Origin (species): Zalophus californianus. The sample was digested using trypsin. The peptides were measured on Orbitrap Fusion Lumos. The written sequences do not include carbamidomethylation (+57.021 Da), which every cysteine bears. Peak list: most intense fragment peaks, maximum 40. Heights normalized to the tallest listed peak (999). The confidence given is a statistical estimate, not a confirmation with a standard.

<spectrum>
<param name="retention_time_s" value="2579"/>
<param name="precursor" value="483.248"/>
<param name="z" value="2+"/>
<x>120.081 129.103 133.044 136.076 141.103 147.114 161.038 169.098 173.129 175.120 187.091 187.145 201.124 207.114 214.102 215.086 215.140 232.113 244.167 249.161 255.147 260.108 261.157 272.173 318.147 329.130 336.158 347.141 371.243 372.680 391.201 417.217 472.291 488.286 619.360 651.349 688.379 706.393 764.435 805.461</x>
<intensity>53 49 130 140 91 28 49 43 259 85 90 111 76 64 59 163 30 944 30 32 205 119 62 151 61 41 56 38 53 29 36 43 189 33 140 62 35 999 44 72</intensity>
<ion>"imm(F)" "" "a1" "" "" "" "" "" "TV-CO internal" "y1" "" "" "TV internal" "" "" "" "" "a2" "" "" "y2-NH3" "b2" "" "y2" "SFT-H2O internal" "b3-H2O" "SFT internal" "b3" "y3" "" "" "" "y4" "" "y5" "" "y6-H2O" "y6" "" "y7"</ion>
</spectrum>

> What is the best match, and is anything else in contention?
CVSFTVPR
Confidence: almost certain, 99%

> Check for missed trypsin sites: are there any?
No missed sites.